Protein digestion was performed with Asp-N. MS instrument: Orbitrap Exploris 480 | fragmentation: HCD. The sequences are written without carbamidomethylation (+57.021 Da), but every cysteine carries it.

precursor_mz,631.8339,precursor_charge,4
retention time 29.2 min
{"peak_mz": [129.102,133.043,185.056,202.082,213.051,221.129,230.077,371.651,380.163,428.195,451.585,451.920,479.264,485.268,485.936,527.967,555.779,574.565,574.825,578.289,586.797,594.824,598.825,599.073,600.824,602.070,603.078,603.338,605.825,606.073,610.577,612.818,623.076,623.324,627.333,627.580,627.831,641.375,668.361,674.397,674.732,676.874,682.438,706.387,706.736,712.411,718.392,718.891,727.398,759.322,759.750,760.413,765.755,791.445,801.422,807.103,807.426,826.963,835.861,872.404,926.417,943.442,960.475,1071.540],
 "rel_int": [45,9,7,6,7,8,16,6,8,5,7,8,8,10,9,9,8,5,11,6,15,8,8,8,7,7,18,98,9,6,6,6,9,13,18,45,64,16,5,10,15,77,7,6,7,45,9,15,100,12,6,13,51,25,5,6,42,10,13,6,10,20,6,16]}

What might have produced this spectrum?
DNCNVRIAKTFGASKRKNTTRS
Chance of being right: 99%

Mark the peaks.
578.289 → y5
706.387 → y6
574.825 → y10(2+)
603.338 → y11(2+)
676.874 → y12(2+)
451.585 → y12(3+)
727.398 → y13(2+)
485.268 → y13(3+)
791.445 → y14(2+)
527.967 → y14(3+)
826.963 → y15(2+)
641.375 → y17(3+)
674.397 → y18(3+)
712.411 → y19(3+)
765.755 → y20(3+)
574.565 → y20(4+)
603.078 → y21(4+)
230.077 → b2
759.322 → b6
380.163 → b6(2+)
872.404 → b7
943.442 → b8
1071.540 → b9
586.797 → b10(2+)
807.103 → b21(3+)
594.824 → y11-NH3(2+)
668.361 → y12-NH3(2+)
718.392 → y13-H2O(2+)
718.891 → y13-NH3(2+)
213.051 → b2-NH3
371.651 → b6-NH3(2+)
428.195 → b7-NH3(2+)
926.417 → b8-NH3
202.082 → a2
627.333 → precursor-H2O(4+)
627.580 → precursor-NH3(4+)
133.043 → imm. C(cam)
451.920 → y12(3+) isotope
627.831 → precursor-NH3(4+) isotope
674.732 → y18(3+) isotope